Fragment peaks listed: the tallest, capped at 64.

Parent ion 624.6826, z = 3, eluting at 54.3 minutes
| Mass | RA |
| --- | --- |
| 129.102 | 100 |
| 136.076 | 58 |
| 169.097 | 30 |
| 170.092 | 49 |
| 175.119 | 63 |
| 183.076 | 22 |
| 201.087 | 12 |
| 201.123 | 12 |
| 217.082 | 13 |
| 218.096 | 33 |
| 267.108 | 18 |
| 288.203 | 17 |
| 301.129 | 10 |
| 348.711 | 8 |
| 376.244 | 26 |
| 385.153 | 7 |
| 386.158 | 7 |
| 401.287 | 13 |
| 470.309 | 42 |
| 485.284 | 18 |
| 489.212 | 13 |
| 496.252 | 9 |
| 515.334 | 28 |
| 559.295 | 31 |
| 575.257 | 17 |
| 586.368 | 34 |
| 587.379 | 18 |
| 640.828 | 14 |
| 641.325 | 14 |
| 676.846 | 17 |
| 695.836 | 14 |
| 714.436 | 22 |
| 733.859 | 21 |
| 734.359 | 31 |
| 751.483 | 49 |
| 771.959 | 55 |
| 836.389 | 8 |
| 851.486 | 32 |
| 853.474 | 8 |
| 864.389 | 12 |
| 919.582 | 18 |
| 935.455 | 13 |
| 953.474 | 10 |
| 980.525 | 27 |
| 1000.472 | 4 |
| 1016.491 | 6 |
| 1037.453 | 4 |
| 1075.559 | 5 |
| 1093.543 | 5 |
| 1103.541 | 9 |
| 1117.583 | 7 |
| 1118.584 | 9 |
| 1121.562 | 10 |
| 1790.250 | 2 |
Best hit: EAEPAAREVPAPALPVVR (90%)
Mass error: -0.3 ppm | Explained intensity: 32% | Species: Mus musculus | Stretches of unproven order: E1-A2, P4-V9, P10-A11, P12-L14, P15-V17
Ions assigned:
175.119 → y1
470.309 → y4
751.483 → y7
376.244 → y7^2+
919.582 → y9
771.959 → y15^2+
201.087 → b2
953.474 → b9
1121.562 → b11
714.436 → y14-18^2+
183.076 → b2-18
836.389 → b8-18
935.455 → b9-18
1103.541 → b11-18

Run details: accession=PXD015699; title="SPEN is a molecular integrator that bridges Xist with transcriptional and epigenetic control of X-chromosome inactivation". Organism of origin: Mus musculus. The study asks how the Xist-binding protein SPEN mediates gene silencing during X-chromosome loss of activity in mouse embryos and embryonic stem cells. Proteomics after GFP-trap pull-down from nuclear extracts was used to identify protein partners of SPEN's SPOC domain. Protease used: trypsin. MS2 spectra: HCD, acquired on Q Exactive HF-X.